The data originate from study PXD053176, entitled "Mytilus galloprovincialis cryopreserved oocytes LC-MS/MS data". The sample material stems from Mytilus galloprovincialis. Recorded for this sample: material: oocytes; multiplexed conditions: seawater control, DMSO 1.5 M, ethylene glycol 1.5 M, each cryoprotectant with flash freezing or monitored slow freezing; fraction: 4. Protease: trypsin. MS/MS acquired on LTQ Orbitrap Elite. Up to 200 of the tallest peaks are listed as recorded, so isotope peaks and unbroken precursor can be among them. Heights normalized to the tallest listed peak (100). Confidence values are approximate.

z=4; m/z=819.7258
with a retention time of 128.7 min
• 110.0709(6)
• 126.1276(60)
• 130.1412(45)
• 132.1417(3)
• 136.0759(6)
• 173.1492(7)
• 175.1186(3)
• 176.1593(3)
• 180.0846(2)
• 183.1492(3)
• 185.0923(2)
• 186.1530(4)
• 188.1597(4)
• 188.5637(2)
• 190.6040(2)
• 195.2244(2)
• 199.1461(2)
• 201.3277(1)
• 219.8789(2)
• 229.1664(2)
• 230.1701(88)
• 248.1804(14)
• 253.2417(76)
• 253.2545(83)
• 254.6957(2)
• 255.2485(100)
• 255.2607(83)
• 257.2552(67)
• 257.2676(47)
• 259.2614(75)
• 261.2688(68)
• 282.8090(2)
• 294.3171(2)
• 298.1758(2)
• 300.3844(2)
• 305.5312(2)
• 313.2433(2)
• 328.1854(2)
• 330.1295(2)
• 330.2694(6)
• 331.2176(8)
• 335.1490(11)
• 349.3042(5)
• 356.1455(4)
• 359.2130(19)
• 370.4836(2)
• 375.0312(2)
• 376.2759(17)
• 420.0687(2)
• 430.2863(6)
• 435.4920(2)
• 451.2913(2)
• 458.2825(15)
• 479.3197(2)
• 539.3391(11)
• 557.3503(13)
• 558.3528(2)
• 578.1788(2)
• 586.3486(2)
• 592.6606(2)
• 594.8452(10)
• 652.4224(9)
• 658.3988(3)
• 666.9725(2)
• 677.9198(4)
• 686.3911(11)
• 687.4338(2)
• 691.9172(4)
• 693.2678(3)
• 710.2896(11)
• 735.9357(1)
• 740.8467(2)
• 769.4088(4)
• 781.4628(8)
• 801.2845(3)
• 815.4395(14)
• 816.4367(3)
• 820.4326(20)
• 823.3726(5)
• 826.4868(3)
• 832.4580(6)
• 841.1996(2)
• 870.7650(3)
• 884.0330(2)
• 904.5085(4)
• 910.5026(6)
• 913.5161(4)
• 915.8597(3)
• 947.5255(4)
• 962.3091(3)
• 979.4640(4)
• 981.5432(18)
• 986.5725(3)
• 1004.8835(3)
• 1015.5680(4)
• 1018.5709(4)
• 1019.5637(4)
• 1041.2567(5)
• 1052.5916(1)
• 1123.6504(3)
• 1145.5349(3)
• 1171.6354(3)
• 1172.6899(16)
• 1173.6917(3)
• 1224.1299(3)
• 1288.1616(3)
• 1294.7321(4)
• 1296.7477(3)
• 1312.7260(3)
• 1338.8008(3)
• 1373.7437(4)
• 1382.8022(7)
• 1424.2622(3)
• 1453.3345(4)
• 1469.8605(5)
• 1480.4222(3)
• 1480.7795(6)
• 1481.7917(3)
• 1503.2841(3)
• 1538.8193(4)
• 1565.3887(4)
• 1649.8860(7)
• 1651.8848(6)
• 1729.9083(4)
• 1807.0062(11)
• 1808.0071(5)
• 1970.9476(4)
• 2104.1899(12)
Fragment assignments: reporter ion at 126.1276 | reporter ion at 130.1412 | imm. Y at 136.0759 | cleaved tag at 230.1701 | a1 at 331.2176 | b1 at 359.2130 | y1 at 376.2759 | a2 at 430.2863 | b2 at 458.2825 | y2 at 539.3391 | b3 at 557.3503 | b3 iso1 at 558.3528 | y3 at 652.4224 | a4 at 658.3988 | b4 at 686.3911 | b8++ at 691.9172 | y4 at 781.4628 | b5 at 815.4395 | b5 iso1 at 816.4367 | y5 at 910.5026 | y12++ at 947.5255 | y6 at 981.5432 | y14++ at 1052.5916 | b6 at 1172.6899 | b6 iso1 at 1173.6917 | b17++ at 1312.7260 | y7 at 1338.8008 | b9 at 1469.8605 | y11 at 1807.0062 | y11 iso1 at 1808.0071 | y14 at 2104.1899
Candidate peptides:
1) [+229.1629]-EVVEEK[+229.1629]PLSPEELK[+229.1629]AEELYK[+229.1629] (confident, 99%)
Modifications: a TMT 6/10/11-plex tag on the N-terminus, a TMT 6/10/11-plex tag on K6, a TMT 6/10/11-plex tag on K14 and a TMT 6/10/11-plex tag on K20
Calculated mass: 3274.8724 Da
Source protein: SEL1 protein (MGAL_10B075634, A0A8B6CM89)
Protein positions: 686-705
Protein's organism: Mytilus galloprovincialis
Order not fixed by the main ion series: P7-L8, P10-L13